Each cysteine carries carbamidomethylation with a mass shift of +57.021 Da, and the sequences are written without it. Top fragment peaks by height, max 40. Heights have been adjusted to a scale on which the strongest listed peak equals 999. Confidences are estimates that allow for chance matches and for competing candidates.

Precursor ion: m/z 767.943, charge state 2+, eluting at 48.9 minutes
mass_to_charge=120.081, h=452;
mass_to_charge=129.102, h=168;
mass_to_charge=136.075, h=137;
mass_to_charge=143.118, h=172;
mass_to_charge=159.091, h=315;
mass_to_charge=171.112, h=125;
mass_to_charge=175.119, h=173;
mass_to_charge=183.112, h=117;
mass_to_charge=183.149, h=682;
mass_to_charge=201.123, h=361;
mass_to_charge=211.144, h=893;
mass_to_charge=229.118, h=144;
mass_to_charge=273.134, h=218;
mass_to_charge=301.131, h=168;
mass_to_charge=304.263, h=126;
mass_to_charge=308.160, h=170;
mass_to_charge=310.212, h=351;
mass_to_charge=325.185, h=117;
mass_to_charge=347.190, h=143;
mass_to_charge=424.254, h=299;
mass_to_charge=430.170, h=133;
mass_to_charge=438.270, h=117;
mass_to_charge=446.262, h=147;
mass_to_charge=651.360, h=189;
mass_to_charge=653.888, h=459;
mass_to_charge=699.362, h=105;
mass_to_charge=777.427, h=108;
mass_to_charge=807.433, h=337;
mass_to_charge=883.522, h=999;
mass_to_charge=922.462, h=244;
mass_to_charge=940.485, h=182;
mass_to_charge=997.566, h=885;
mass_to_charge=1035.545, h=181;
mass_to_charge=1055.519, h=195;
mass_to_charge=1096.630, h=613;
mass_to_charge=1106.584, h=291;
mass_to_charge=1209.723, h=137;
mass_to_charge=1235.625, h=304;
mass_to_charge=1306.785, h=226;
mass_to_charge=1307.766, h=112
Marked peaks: 347.190 y3 +AEK; 446.262 y4 +V; 883.522 y8; 997.566 y9 +N; 1096.630 y10 +V; 1209.723 y11 +L; 1306.785 y12 +P; 653.888 y12^2; 229.118 b2 +EV; 129.102 y1-18; 308.160 b3-18; 201.123 a2; 310.212 internal VPL; 325.185 internal NPL; 424.254 internal PLVN; 438.270 internal PLNL
Interpretation: EVPLVNPLNLVAEK
Confidence: firm, 99%
Formula: C70H119N17O21 | Calculated mass: 1533.8766 Da | Bond coverage: 7 of 13 | Taxon: Toxoplasma gondii | Neutral mass: 1533.871 Da | Residues the ladder does not order: E1-V2, P7-L10, A12-K14

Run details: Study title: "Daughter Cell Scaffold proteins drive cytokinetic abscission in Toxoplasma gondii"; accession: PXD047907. Source species: Toxoplasma gondii GT1. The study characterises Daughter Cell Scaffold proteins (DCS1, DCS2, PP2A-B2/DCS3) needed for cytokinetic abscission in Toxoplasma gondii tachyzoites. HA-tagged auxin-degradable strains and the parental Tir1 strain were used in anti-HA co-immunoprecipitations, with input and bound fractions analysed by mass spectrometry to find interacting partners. Experimental condition: material: tachyzoites. The digest was prepared with trypsin. The mass spectrometer used for acquisition was Q Exactive.